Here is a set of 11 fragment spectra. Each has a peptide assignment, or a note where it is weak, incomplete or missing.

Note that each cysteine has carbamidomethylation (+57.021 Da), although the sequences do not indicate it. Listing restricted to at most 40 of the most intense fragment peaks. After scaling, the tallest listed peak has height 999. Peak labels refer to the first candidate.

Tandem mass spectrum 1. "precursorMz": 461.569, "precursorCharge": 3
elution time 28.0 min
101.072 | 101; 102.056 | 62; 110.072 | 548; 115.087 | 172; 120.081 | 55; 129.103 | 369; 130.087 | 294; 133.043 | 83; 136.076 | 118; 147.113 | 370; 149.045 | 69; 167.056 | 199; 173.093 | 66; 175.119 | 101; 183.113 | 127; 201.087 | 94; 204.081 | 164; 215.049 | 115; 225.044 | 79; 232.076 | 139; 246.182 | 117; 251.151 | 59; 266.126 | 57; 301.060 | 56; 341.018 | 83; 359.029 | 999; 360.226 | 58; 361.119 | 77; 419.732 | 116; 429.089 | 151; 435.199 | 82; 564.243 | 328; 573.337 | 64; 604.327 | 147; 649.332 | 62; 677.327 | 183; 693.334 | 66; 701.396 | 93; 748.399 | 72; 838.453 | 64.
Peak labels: y1 +K (147.113) | y2 +V (246.182) | y3 +N (360.226) | y5 +NV (573.337) | y6 +Q (701.396) | y7 +H (838.453) | y7^2 (419.732) | b2 +AC (232.076) | y1-H2O (129.103) | y1-NH3 (130.087) | a2 (204.081) | int. CAE (361.119) | imm(Q) (101.072) | imm(E) (102.056) | imm(H) (110.072) | imm(C(cam)) (133.043)
Suggested sequence: ACAELHQNVNVK, high
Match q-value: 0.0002
Protein: Vacuolar protein sorting-associated protein 35 (VPS35, Q96QK1)
Residues: 285-296

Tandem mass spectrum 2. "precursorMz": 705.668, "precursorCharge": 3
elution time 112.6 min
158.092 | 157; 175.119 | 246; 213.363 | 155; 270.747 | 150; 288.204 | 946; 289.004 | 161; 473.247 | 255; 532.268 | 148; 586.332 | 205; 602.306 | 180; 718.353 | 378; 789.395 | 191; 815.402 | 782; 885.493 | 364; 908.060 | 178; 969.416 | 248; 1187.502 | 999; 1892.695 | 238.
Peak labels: y1 +R (175.119) | y2 +L (288.204) | y4 +ED (532.268) | y5 +W (718.353) | y6 +P (815.402) | b5 (602.306) | b10 (1187.502) | y1-NH3 (158.092)
Suggested sequence: SMNLRPEEDDIPWEDLR, fairly high
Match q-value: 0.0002
Protein: N-alpha-acetyltransferase 25, NatB auxiliary subunit (NAA25, Q14CX7)
Residues: 637-653

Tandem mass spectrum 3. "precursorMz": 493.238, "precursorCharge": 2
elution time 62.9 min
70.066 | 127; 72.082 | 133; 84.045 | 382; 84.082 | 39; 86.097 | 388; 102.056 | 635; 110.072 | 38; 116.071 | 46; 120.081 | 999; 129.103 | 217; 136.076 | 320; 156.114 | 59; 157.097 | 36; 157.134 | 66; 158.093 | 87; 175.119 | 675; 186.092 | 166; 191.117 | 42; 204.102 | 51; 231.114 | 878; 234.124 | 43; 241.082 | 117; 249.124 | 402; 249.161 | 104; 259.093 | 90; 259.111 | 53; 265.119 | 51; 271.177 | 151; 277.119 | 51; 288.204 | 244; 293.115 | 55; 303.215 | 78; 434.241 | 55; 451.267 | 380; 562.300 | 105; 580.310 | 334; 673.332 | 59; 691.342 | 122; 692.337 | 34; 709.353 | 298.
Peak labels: y1 +R (175.119) | y2 +I (288.204) | y3 +Y (451.267) | y4 +E (580.310) | y5 +E (709.353) | b2 +EF (277.119) | y1-NH3 (158.093) | y2-NH3 (271.177) | y3-NH3 (434.241) | y4-H2O (562.300) | y5-H2O (691.342) | b2-H2O (259.111) | a1 (102.056) | a2 (249.124) | int. EE-H2O (241.082) | int. EE (259.093) | int. EY-CO (265.119) | int. EY (293.115) | imm(E-H2O) (84.045) | imm(L/I) (86.097) | imm(F) (120.081) | imm(Y) (136.076)
Suggested sequence: EFEEYIR, high
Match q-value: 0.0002
Protein: Transcription elongation regulator 1 (TCERG1, O14776)
Residues: 1003-1009

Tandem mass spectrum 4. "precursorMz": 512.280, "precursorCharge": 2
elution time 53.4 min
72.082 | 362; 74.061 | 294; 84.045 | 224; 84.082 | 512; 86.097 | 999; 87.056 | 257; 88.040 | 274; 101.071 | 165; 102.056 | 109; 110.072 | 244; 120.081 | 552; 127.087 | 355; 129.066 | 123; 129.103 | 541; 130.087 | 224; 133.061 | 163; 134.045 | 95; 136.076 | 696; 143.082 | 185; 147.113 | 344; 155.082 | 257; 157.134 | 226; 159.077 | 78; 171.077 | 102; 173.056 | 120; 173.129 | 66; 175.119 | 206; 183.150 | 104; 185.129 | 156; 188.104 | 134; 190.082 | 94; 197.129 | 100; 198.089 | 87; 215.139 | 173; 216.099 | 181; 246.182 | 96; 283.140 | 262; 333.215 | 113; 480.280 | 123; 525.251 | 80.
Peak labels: y1 +K (147.113) | y2 +V (246.182) | y3 +S (333.215) | y4 +F (480.280) | b2 +NT (216.099) | y1-H2O (129.103) | y1-NH3 (130.087) | b2-H2O (198.089) | a1 (87.056) | a2 (188.104) | imm(V) (72.082) | imm(T) (74.061) | imm(K-NH3) (84.082) | imm(L/I) (86.097) | imm(F) (120.081)
Suggested sequence: NTNTLFSVK, high
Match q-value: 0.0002
Protein: DNA-binding protein SATB1 (SATB1, Q01826)
Residues: 736-744

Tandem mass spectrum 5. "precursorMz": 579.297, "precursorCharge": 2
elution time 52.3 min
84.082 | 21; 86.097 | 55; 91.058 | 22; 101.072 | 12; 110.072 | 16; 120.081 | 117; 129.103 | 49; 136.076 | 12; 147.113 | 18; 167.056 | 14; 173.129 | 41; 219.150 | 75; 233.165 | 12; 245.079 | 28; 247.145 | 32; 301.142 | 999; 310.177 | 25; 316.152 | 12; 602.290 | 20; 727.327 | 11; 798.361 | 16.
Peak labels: y1 +K (147.113) | y2 +Y (310.177) | y6 (727.327) | y7 +A (798.361) | b2 +VF (247.145) | y1-H2O (129.103) | a2 (219.150) | imm(K-NH3) (84.082) | imm(L/I) (86.097) | imm(F) (120.081) | imm(Y) (136.076)
Suggested sequence: VFLATNSDYK, high
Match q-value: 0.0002
Protein: Cytosolic purine 5'-nucleotidase (NT5C2, P49902)
Residues: 245-254

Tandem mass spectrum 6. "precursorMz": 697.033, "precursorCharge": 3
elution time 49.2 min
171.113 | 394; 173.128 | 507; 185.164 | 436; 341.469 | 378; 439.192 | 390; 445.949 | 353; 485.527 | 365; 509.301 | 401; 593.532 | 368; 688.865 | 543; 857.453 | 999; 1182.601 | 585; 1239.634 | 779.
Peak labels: y7 (857.453) | y10 +PVE (1182.601) | y11 +G (1239.634) | b2 +LG (171.113)
Suggested sequence: LGEVVNTHGPVEPDKDNIR, low

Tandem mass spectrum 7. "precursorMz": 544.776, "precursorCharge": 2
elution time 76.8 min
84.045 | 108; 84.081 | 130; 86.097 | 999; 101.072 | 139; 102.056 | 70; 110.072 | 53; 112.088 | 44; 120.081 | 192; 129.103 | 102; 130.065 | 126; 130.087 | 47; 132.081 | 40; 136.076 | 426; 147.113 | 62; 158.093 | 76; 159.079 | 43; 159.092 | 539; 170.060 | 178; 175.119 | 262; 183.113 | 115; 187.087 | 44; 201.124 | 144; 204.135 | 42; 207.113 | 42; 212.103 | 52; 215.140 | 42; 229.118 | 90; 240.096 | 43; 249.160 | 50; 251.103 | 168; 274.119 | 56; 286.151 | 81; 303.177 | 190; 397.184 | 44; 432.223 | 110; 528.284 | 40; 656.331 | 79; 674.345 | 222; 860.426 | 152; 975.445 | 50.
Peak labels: y1 +R (175.119) | y2 +Q (303.177) | y3 +E (432.223) | y5 +EL (674.345) | y6 +W (860.426) | y7 +D (975.445) | b2 +LD (229.118) | y1-NH3 (158.093) | y2-NH3 (286.151) | y5-H2O (656.331) | b3-H2O (397.184) | a2 (201.124) | imm(E-H2O) (84.045) | imm(L/I) (86.097) | imm(Q) (101.072) | imm(E) (102.056) | imm(R-NH3) (112.088) | imm(W) (159.092)
Suggested sequence: LDWELEQR, high
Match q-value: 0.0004
Protein: THO complex subunit 5 (THOC5, Q13769)
Residues: 191-198

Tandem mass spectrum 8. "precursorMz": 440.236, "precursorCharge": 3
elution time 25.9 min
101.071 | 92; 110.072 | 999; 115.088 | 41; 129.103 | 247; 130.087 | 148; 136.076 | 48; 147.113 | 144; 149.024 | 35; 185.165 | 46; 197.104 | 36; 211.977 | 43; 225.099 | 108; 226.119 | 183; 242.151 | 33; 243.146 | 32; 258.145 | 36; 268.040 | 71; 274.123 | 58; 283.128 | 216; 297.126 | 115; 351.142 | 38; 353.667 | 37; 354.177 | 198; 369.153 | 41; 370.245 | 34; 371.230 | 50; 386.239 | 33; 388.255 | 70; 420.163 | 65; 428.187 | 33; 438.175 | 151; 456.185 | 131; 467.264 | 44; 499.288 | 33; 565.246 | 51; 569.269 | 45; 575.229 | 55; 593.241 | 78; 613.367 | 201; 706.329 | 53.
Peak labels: y1 +K (147.113) | y3 +QL (388.255) | y5 +PQ (613.367) | b2 +HS (225.099) | b4 +GS (369.153) | b5 +S (456.185) | b6 +H (593.241) | b6^2 (297.126) | b7 +L (706.329) | b7^2 (353.667) | y1-H2O (129.103) | y1-NH3 (130.087) | y3-H2O (370.245) | y3-NH3 (371.230) | y4-NH3 (499.288) | y8-NH3^2 (467.264) | b4-H2O (351.142) | b5-H2O (438.175) | b6-H2O (575.229) | a2 (197.104) | a5 (428.187) | a6 (565.246) | int. PQ (226.119) | int. QL (242.151) | int. PQQ (354.177) | imm(Q) (101.071) | imm(H) (110.072)
Suggested sequence: HSGSSHLPQQLK, high
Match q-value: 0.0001
Protein: TLE family member 5 (TLE5, Q08117)
Residues: 8-19

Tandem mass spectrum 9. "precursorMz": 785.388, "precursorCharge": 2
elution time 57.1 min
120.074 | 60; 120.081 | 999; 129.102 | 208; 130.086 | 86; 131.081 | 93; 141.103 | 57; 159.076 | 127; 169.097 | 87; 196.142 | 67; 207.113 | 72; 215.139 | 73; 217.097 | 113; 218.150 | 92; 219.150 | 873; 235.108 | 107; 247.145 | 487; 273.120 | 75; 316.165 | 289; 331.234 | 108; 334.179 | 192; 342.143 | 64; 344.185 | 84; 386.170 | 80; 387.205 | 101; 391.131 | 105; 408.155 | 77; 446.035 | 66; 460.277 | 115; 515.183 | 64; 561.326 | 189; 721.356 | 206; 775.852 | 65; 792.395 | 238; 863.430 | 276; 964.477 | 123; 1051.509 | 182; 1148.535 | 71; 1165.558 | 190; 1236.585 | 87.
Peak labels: y2 +AK (218.150) | y3 +L (331.234) | y4 +E (460.277) | y5 +T (561.326) | y6 +C (721.356) | y7 +A (792.395) | y8 +A (863.430) | y9 +T (964.477) | y10 +S (1051.509) | y11 +N (1165.558) | y12 +A (1236.585) | b2 +VF (247.145) | b3 +S (334.179) | y1-H2O (129.102) | y1-NH3 (130.086) | y11-NH3 (1148.535) | b3-H2O (316.165) | b4-H2O (387.205) | a2 (219.150) | int. SA-CO (131.081) | int. SA (159.076) | int. FS-CO (207.113) | int. FS-H2O (217.097) | int. FS (235.108) | int. SAN (273.120) | int. TEL (344.185) | int. CTE (391.131) | imm(F) (120.081)
Suggested sequence: VFSANSTAACTELAK, high
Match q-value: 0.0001
Protein: Phosphoribosyl pyrophosphate synthase-associated protein 1 (PRPSAP1, Q14558)
Residues: 10-24

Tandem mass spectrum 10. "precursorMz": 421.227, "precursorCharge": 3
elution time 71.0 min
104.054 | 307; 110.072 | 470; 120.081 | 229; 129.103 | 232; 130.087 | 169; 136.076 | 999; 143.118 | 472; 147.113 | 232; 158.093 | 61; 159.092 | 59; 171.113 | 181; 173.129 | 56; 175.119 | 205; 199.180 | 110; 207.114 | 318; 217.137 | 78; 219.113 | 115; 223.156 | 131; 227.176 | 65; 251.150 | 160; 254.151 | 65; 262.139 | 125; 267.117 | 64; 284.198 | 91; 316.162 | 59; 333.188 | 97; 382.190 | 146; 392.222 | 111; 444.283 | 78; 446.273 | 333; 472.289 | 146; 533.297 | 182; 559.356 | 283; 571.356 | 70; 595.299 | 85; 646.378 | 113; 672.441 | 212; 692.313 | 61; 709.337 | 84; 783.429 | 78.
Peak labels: y1 +K (147.113) | y2 +D (262.139) | y5 +GTL (533.297) | y6 +I (646.378) | y7 +H (783.429) | y7^2 (392.222) | y1-H2O (129.103) | y1-NH3 (130.087) | a2 (207.114) | int. IG-CO (143.118) | int. IG (171.113) | int. LH-CO (223.156) | int. LH (251.150) | int. MLH (382.190) | imm(M) (104.054) | imm(H) (110.072) | imm(Y) (136.076)
Suggested sequence: AYMLHIGTLDK, high
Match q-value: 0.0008
Protein: Proline-serine-threonine phosphatase-interacting protein 2 (PSTPIP2, Q9H939)
Residues: 190-200

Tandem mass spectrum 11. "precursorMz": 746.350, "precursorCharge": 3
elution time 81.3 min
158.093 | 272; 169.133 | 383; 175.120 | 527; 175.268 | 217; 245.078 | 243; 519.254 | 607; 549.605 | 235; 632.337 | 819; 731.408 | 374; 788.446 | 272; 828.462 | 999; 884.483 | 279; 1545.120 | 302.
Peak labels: y1 +R (175.120) | y4 +TQD (519.254) | y5 +L (632.337) | y6 +V (731.408) | y7 +P (828.462) | y1-NH3 (158.093) | int. DE (245.078)
Suggested sequence: AVYDEQGTVDEDSPVLTQDR, fairly high
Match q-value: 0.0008
Protein: DnaJ homolog subfamily C member 9 (DNAJC9, Q8WXX5)
Residues: 76-95

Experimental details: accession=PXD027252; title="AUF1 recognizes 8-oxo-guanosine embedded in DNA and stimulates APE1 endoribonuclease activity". The specimen is from Homo sapiens. Experimental condition: treatment: bait: dsDNA with 8-oxo-riboG. Proteolysis: trypsin. Peptides were fragmented with HCD and the spectra were recorded on Q Exactive.